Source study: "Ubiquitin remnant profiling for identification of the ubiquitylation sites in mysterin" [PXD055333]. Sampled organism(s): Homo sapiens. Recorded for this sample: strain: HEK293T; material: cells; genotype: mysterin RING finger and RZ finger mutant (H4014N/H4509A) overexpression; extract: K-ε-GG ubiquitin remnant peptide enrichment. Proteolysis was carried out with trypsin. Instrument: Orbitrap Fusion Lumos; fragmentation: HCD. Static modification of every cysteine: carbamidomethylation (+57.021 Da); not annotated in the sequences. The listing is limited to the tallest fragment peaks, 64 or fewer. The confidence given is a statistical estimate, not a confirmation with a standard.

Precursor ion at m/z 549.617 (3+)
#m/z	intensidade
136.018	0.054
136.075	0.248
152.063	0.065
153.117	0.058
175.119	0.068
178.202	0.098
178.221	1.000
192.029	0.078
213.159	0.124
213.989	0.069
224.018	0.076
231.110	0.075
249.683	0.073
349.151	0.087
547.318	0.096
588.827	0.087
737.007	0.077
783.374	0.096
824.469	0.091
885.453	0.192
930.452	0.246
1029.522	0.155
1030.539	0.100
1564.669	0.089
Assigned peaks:
175.119  y1 +R
783.374  y6
930.452  y7 +F
1029.522  y8 +V
349.151  int. NSF
136.075  immonium Y
First choice: GVNSFLVFMAYKDR
P(correct): 90%
Chemical formula: C76H115N19O20S | Explained intensity: 26% | Backbone bonds with an ion: 4 of 13 | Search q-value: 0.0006 | Source protein: Dihydropyrimidinase-related protein 4 (DPYSL4, O14531) | Measured neutral mass: 1645.829 Da | Stretches of unproven order: G1-L6, M9-D13